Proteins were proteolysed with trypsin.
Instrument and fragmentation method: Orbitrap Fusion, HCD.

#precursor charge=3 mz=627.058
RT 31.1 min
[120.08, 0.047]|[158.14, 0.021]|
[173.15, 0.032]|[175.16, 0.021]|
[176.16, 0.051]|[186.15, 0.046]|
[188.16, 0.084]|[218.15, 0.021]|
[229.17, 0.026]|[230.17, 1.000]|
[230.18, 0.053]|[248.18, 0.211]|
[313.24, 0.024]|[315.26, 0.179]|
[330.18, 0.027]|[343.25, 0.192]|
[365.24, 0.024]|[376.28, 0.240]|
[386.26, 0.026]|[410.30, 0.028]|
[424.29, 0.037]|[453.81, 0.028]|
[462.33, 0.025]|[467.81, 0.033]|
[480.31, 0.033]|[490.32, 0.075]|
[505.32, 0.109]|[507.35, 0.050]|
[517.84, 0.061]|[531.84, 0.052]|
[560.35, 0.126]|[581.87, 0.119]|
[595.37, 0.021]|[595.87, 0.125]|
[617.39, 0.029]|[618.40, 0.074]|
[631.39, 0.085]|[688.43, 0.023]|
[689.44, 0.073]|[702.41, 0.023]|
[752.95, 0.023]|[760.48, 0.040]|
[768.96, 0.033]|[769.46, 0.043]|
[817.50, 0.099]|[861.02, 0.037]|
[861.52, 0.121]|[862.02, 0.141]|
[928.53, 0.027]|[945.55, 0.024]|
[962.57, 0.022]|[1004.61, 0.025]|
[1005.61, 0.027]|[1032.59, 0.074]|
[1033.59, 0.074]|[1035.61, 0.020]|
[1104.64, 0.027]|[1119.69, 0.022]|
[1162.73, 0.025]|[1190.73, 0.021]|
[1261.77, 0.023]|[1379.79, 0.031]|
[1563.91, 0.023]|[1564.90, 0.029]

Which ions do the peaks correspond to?
230.17,cleaved tag
376.28,y1
343.25,b1
315.26,a1
560.35,b6^2
595.87,b7^2
505.32,y2
817.50,y6
631.39,b8^2
490.32,b2
1033.59,y8 13C
618.40,y3
1032.59,y8
689.44,y4
531.84,b5^2
120.08,immonium F
769.46,y10^2 13C
760.48,y5
424.29,b3^2
768.96,y10^2
467.81,b4^2
928.53,y7-17
1162.73,a7
462.33,a2
945.55,y7
1261.77,b8
1119.69,b6
1190.73,b7

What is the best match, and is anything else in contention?
1. [TMT6plex]-IFK[TMT6plex]SQGAALEK[TMT6plex] 0.99

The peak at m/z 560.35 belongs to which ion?
m/z 560.35 is b6^2: the first 6 residues (IFKSQG), charge 2+.

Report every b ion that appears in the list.
b1, b2, b3, b4, b5, b6, b7 and b8.

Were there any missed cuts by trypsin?
missed=1; after K3.